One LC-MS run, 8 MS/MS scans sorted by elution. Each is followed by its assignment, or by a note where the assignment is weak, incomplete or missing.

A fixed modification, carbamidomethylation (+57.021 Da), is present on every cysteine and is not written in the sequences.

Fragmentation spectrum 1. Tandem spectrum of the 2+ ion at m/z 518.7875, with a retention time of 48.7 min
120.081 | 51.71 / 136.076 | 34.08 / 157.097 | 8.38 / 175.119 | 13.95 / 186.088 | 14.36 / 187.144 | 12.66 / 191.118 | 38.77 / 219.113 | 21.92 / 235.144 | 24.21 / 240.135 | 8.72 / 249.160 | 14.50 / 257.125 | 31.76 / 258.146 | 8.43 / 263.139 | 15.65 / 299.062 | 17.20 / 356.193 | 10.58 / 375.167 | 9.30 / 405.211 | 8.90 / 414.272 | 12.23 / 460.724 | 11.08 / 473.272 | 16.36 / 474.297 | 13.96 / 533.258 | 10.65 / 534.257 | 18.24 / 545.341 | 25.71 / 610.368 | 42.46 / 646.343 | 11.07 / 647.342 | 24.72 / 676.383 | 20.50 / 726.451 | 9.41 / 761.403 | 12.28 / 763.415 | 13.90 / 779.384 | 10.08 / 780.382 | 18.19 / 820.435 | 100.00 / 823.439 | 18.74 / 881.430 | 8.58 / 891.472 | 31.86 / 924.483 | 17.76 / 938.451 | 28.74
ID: ITEYLIER
ID confidence: tentative
Runners-up: n/a
Assignments:
120.081 | 51.71 = ? / 136.076 | 34.08 = immonium Y / 157.097 | 8.38 = ? / 175.119 | 13.95 = y1 / 186.088 | 14.36 = ? / 187.144 | 12.66 = a2 / 191.118 | 38.77 = ? / 219.113 | 21.92 = ? / 235.144 | 24.21 = ? / 240.135 | 8.72 = ? / 249.160 | 14.50 = ? / 257.125 | 31.76 = ? / 258.146 | 8.43 = ? / 263.139 | 15.65 = ? / 299.062 | 17.20 = ? / 356.193 | 10.58 = ? / 375.167 | 9.30 = ? / 405.211 | 8.90 = ? / 414.272 | 12.23 = ? / 460.724 | 11.08 = ? / 473.272 | 16.36 = ? / 474.297 | 13.96 = ? / 533.258 | 10.65 = ? / 534.257 | 18.24 = ? / 545.341 | 25.71 = ? / 610.368 | 42.46 = ? / 646.343 | 11.07 = ? / 647.342 | 24.72 = ? / 676.383 | 20.50 = ? / 726.451 | 9.41 = ? / 761.403 | 12.28 = ? / 763.415 | 13.90 = ? / 779.384 | 10.08 = ? / 780.382 | 18.19 = ? / 820.435 | 100.00 = ? / 823.439 | 18.74 = ? / 881.430 | 8.58 = ? / 891.472 | 31.86 = ? / 924.483 | 17.76 = ? / 938.451 | 28.74 = ?
Likely co-fragmented peptide: FAGSMAISVR, 2+, precursor 519.77. Ions: 219.113 is b2, 545.341 is y5, 676.383 is y6, 763.415 is y7, 820.435 is y8, 891.472 is y9

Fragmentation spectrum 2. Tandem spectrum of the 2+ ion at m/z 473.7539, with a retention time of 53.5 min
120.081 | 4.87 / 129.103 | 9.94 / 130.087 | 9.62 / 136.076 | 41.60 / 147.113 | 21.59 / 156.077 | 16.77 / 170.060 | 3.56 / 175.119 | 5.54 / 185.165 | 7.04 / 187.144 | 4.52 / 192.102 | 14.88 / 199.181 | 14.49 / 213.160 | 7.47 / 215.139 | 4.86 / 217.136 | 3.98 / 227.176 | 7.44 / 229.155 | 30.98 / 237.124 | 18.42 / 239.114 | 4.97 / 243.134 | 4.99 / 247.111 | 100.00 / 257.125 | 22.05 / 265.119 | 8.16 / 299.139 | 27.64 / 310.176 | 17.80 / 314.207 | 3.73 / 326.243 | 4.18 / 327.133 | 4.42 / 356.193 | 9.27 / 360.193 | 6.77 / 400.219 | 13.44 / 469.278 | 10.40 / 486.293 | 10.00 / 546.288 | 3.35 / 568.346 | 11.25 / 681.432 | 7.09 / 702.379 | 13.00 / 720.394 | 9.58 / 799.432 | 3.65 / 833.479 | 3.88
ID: FPGVEELR
ID confidence: fairly confident
Runners-up: n/a
Mods: none | Backbone bonds with an ion: 4 of 7
Assignments:
120.081 | 4.87 = immonium F / 129.103 | 9.94 = ? / 130.087 | 9.62 = ? / 136.076 | 41.60 = ? / 147.113 | 21.59 = ? / 156.077 | 16.77 = ? / 170.060 | 3.56 = ? / 175.119 | 5.54 = y1 / 185.165 | 7.04 = ? / 187.144 | 4.52 = ? / 192.102 | 14.88 = ? / 199.181 | 14.49 = ? / 213.160 | 7.47 = ? / 215.139 | 4.86 = ? / 217.136 | 3.98 = a2 / 227.176 | 7.44 = ? / 229.155 | 30.98 = ? / 237.124 | 18.42 = ? / 239.114 | 4.97 = ? / 243.134 | 4.99 = ? / 247.111 | 100.00 = ? / 257.125 | 22.05 = ? / 265.119 | 8.16 = ? / 299.139 | 27.64 = ? / 310.176 | 17.80 = ? / 314.207 | 3.73 = ? / 326.243 | 4.18 = ? / 327.133 | 4.42 = ? / 356.193 | 9.27 = ? / 360.193 | 6.77 = ? / 400.219 | 13.44 = y7++ / 469.278 | 10.40 = ? / 486.293 | 10.00 = ? / 546.288 | 3.35 = y4 / 568.346 | 11.25 = ? / 681.432 | 7.09 = ? / 702.379 | 13.00 = y6 / 720.394 | 9.58 = ? / 799.432 | 3.65 = y7 / 833.479 | 3.88 = ?

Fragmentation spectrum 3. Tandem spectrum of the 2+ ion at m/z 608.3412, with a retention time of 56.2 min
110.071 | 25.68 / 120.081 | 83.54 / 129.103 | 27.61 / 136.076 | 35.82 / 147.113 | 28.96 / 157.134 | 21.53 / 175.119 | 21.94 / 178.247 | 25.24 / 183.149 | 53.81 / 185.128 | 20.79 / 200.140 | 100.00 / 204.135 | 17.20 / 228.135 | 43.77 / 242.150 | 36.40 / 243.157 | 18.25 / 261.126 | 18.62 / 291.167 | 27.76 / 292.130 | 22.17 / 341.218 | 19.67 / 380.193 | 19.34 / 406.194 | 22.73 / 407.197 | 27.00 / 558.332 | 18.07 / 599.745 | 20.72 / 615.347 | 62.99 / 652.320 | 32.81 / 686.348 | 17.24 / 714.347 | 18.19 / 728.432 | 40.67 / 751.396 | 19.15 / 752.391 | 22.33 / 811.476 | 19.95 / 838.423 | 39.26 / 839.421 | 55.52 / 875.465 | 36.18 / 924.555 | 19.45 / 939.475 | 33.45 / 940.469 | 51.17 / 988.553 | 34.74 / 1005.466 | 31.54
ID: NIIM[Oxidation]IGPTGVGK
ID confidence: confident
Runners-up: n/a
Mods: oxidation on M4 | Backbone bonds with an ion: 6 of 11
Assignments:
110.071 | 25.68 = ? / 120.081 | 83.54 = ? / 129.103 | 27.61 = y1-H2O / 136.076 | 35.82 = ? / 147.113 | 28.96 = y1 / 157.134 | 21.53 = ? / 175.119 | 21.94 = ? / 178.247 | 25.24 = ? / 183.149 | 53.81 = ? / 185.128 | 20.79 = ? / 200.140 | 100.00 = a2 / 204.135 | 17.20 = y2 / 228.135 | 43.77 = b2 / 242.150 | 36.40 = ? / 243.157 | 18.25 = ? / 261.126 | 18.62 = ? / 291.167 | 27.76 = ? / 292.130 | 22.17 = ? / 341.218 | 19.67 = b3 / 380.193 | 19.34 = ? / 406.194 | 22.73 = ? / 407.197 | 27.00 = ? / 558.332 | 18.07 = ? / 599.745 | 20.72 = ? / 615.347 | 62.99 = y7 / 652.320 | 32.81 = ? / 686.348 | 17.24 = ? / 714.347 | 18.19 = ? / 728.432 | 40.67 = y8 / 751.396 | 19.15 = ? / 752.391 | 22.33 = ? / 811.476 | 19.95 = ? / 838.423 | 39.26 = ? / 839.421 | 55.52 = ? / 875.465 | 36.18 = y9 / 924.555 | 19.45 = y10-CH4SO / 939.475 | 33.45 = ? / 940.469 | 51.17 = ? / 988.553 | 34.74 = y10 / 1005.466 | 31.54 = ?

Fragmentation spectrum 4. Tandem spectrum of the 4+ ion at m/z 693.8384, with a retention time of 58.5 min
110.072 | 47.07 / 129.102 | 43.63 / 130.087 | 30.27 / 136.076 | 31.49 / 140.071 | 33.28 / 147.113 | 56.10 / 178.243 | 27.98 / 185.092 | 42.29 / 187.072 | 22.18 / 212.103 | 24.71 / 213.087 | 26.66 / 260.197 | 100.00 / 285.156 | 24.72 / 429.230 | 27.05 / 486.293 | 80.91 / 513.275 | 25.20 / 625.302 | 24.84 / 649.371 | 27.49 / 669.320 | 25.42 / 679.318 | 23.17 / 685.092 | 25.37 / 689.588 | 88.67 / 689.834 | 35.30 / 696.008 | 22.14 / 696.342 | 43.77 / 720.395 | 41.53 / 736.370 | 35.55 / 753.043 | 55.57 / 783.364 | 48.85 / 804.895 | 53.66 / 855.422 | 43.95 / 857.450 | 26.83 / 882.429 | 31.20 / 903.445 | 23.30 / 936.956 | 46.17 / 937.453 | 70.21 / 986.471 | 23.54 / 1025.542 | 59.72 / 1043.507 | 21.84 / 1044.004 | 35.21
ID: QTEGTGINVYTHGEM[Oxidation]LPAHAYPELK
ID confidence: confident
Runners-up: n/a
Mods: oxidation on M15 | Backbone bonds with an ion: 11 of 24
Assignments:
110.072 | 47.07 = immonium H / 129.102 | 43.63 = y1-H2O / 130.087 | 30.27 = y1-NH3 / 136.076 | 31.49 = immonium Y / 140.071 | 33.28 = ? / 147.113 | 56.10 = y1 / 178.243 | 27.98 = ? / 185.092 | 42.29 = ? / 187.072 | 22.18 = int. EG / 212.103 | 24.71 = b2-H2O / 213.087 | 26.66 = b2-NH3 / 260.197 | 100.00 = y2 / 285.156 | 24.72 = int. GIN / 429.230 | 27.05 = y7++ / 486.293 | 80.91 = y4 / 513.275 | 25.20 = y9++ / 625.302 | 24.84 = ? / 649.371 | 27.49 = ? / 669.320 | 25.42 = b7-H2O / 679.318 | 23.17 = ? / 685.092 | 25.37 = ? / 689.588 | 88.67 = p-NH3++++ / 689.834 | 35.30 = p-NH3++++ M+1 / 696.008 | 22.14 = y18+++ / 696.342 | 43.77 = y18+++ M+1 / 720.395 | 41.53 = y6 / 736.370 | 35.55 = y13++ / 753.043 | 55.57 = ? / 783.364 | 48.85 = b8-H2O / 804.895 | 53.66 = y14++ / 855.422 | 43.95 = y15++ / 857.450 | 26.83 = y7 / 882.429 | 31.20 = b9-H2O / 903.445 | 23.30 = ? / 936.956 | 46.17 = y16++ / 937.453 | 70.21 = y16++ M+1 / 986.471 | 23.54 = ? / 1025.542 | 59.72 = y9 / 1043.507 | 21.84 = y18++ / 1044.004 | 35.21 = y18++ M+1

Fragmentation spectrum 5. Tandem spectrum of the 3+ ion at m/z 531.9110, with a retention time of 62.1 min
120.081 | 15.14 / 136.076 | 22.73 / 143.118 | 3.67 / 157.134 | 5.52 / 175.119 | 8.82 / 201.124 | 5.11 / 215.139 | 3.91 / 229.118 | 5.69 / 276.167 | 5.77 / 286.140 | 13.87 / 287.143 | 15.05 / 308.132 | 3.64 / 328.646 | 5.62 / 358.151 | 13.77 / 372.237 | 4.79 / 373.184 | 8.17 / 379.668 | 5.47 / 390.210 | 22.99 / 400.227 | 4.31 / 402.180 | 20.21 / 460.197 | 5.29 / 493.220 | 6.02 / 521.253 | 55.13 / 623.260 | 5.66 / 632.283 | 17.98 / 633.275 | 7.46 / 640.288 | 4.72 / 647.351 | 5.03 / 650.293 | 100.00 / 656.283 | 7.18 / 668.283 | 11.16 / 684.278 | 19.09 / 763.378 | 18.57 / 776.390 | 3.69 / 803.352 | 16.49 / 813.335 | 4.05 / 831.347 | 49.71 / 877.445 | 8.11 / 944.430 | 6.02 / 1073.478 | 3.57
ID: YGHYYFIEMNTR
ID confidence: confident
Runners-up: n/a
Mods: none | Backbone bonds with an ion: 8 of 11
Assignments:
120.081 | 15.14 = immonium F / 136.076 | 22.73 = immonium Y / 143.118 | 3.67 = ? / 157.134 | 5.52 = ? / 175.119 | 8.82 = y1 / 201.124 | 5.11 = ? / 215.139 | 3.91 = ? / 229.118 | 5.69 = ? / 276.167 | 5.77 = y2 / 286.140 | 13.87 = ? / 287.143 | 15.05 = ? / 308.132 | 3.64 = ? / 328.646 | 5.62 = ? / 358.151 | 13.77 = b3 / 372.237 | 4.79 = ? / 373.184 | 8.17 = y3-NH3 / 379.668 | 5.47 = ? / 390.210 | 22.99 = y3 / 400.227 | 4.31 = ? / 402.180 | 20.21 = ? / 460.197 | 5.29 = ? / 493.220 | 6.02 = ? / 521.253 | 55.13 = y4 / 623.260 | 5.66 = ? / 632.283 | 17.98 = y5-H2O / 633.275 | 7.46 = ? / 640.288 | 4.72 = ? / 647.351 | 5.03 = ? / 650.293 | 100.00 = y5 / 656.283 | 7.18 = a5 / 668.283 | 11.16 = ? / 684.278 | 19.09 = b5 / 763.378 | 18.57 = y6 / 776.390 | 3.69 = ? / 803.352 | 16.49 = a6 / 813.335 | 4.05 = b6-H2O / 831.347 | 49.71 = b6 / 877.445 | 8.11 = ? / 944.430 | 6.02 = b7 / 1073.478 | 3.57 = b8

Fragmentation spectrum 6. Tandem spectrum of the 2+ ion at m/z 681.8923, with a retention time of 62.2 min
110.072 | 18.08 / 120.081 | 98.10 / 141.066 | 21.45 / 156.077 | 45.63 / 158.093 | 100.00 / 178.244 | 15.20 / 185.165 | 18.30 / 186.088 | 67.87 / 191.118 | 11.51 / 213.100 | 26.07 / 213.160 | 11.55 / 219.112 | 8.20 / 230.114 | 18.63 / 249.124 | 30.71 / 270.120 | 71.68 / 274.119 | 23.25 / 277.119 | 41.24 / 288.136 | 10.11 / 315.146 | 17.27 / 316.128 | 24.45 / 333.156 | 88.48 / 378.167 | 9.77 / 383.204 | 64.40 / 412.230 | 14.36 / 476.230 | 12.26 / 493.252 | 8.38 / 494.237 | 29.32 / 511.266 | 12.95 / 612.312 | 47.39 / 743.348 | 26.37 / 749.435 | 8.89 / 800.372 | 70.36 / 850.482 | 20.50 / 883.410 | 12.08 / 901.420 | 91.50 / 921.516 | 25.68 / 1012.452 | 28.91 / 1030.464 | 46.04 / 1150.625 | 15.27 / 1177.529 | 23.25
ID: LVTQATANYLLR
ID confidence: fairly confident
Runners-up: n/a
Mods: none | Backbone bonds with an ion: 4 of 11
Assignments:
110.072 | 18.08 = ? / 120.081 | 98.10 = ? / 141.066 | 21.45 = ? / 156.077 | 45.63 = ? / 158.093 | 100.00 = y1-NH3 / 178.244 | 15.20 = ? / 185.165 | 18.30 = a2 / 186.088 | 67.87 = ? / 191.118 | 11.51 = ? / 213.100 | 26.07 = ? / 213.160 | 11.55 = b2 / 219.112 | 8.20 = ? / 230.114 | 18.63 = ? / 249.124 | 30.71 = ? / 270.120 | 71.68 = ? / 274.119 | 23.25 = ? / 277.119 | 41.24 = ? / 288.136 | 10.11 = ? / 315.146 | 17.27 = ? / 316.128 | 24.45 = ? / 333.156 | 88.48 = ? / 378.167 | 9.77 = ? / 383.204 | 64.40 = ? / 412.230 | 14.36 = ? / 476.230 | 12.26 = ? / 493.252 | 8.38 = ? / 494.237 | 29.32 = ? / 511.266 | 12.95 = ? / 612.312 | 47.39 = ? / 743.348 | 26.37 = ? / 749.435 | 8.89 = y6 / 800.372 | 70.36 = ? / 850.482 | 20.50 = y7 / 883.410 | 12.08 = ? / 901.420 | 91.50 = ? / 921.516 | 25.68 = y8 / 1012.452 | 28.91 = ? / 1030.464 | 46.04 = ? / 1150.625 | 15.27 = y10 / 1177.529 | 23.25 = ?

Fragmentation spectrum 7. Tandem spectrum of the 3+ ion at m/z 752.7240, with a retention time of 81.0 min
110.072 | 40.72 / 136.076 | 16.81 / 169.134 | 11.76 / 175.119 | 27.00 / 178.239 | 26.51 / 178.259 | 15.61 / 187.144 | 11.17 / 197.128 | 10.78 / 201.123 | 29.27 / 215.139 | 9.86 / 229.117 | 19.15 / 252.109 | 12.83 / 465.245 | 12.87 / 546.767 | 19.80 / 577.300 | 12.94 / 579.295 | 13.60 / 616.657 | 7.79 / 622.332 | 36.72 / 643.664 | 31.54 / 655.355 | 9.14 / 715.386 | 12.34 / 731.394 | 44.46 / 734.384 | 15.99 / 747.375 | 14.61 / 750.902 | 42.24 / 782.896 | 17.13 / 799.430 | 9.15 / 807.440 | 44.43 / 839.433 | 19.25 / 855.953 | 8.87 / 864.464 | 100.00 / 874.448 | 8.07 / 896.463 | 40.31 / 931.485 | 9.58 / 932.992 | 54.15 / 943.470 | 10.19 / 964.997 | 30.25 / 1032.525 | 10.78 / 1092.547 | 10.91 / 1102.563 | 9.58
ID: DLVHNLAM[Oxidation]QVAASRPEYVAR
ID confidence: fairly confident
Runners-up: n/a
Mods: oxidation on M8 | Backbone bonds with an ion: 8 of 19
Assignments:
110.072 | 40.72 = immonium H / 136.076 | 16.81 = immonium Y / 169.134 | 11.76 = ? / 175.119 | 27.00 = y1 / 178.239 | 26.51 = ? / 178.259 | 15.61 = ? / 187.144 | 11.17 = ? / 197.128 | 10.78 = ? / 201.123 | 29.27 = a2 / 215.139 | 9.86 = ? / 229.117 | 19.15 = b2 / 252.109 | 12.83 = ? / 465.245 | 12.87 = b4 / 546.767 | 19.80 = ? / 577.300 | 12.94 = ? / 579.295 | 13.60 = b5 / 616.657 | 7.79 = ? / 622.332 | 36.72 = ? / 643.664 | 31.54 = y17+++ / 655.355 | 9.14 = ? / 715.386 | 12.34 = ? / 731.394 | 44.46 = p-CH4SO+++ / 734.384 | 15.99 = y6 / 747.375 | 14.61 = y13++ / 750.902 | 42.24 = y14-CH4SO++ / 782.896 | 17.13 = y14++ / 799.430 | 9.15 = ? / 807.440 | 44.43 = y15-CH4SO++ / 839.433 | 19.25 = y15++ / 855.953 | 8.87 = ? / 864.464 | 100.00 = y16-CH4SO++ / 874.448 | 8.07 = ? / 896.463 | 40.31 = y16++ / 931.485 | 9.58 = ? / 932.992 | 54.15 = y17-CH4SO++ / 943.470 | 10.19 = ? / 964.997 | 30.25 = y17++ / 1032.525 | 10.78 = b19-H2O++ / 1092.547 | 10.91 = ? / 1102.563 | 9.58 = y10-NH3

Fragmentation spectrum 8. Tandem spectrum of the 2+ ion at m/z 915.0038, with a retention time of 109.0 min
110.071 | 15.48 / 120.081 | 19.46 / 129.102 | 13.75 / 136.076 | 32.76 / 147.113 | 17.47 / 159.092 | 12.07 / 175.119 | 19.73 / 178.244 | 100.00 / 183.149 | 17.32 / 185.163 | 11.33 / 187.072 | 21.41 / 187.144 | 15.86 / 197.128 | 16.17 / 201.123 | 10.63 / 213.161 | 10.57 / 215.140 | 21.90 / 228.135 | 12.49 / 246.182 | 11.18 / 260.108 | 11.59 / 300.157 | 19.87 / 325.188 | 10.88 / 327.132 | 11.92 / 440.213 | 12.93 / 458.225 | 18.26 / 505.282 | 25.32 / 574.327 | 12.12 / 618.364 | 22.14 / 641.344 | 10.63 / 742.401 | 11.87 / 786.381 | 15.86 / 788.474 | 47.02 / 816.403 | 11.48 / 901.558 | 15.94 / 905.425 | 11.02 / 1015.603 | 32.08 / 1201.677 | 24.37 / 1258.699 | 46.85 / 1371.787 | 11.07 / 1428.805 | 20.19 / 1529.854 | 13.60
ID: DALTGLGWNIGLLMQVK
ID confidence: confident
Runners-up: n/a
Mods: none | Backbone bonds with an ion: 13 of 16
Assignments:
110.071 | 15.48 = ? / 120.081 | 19.46 = ? / 129.102 | 13.75 = y1-H2O / 136.076 | 32.76 = ? / 147.113 | 17.47 = y1 / 159.092 | 12.07 = immonium W / 175.119 | 19.73 = ? / 178.244 | 100.00 = ? / 183.149 | 17.32 = ? / 185.163 | 11.33 = ? / 187.072 | 21.41 = b2 / 187.144 | 15.86 = int. LT-CO / 197.128 | 16.17 = int. LT-H2O / 201.123 | 10.63 = ? / 213.161 | 10.57 = ? / 215.140 | 21.90 = int. LT / 228.135 | 12.49 = int. NI / 246.182 | 11.18 = y2 / 260.108 | 11.59 = int. MQ / 300.157 | 19.87 = b3 / 325.188 | 10.88 = ? / 327.132 | 11.92 = ? / 440.213 | 12.93 = b5-H2O / 458.225 | 18.26 = b5 / 505.282 | 25.32 = y4 / 574.327 | 12.12 = ? / 618.364 | 22.14 = y5 / 641.344 | 10.63 = ? / 742.401 | 11.87 = ? / 786.381 | 15.86 = ? / 788.474 | 47.02 = y7 / 816.403 | 11.48 = ? / 901.558 | 15.94 = y8 / 905.425 | 11.02 = ? / 1015.603 | 32.08 = y9 / 1201.677 | 24.37 = y10 / 1258.699 | 46.85 = y11 / 1371.787 | 11.07 = y12 / 1428.805 | 20.19 = y13 / 1529.854 | 13.60 = y14

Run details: Organism: Moorella thermoacetica ATCC 39073. Sample conditions: strain: ATCC 39073. The sample was digested using trypsin. Mass spectrometer: Orbitrap Fusion Lumos. Fragmentation method: HCD.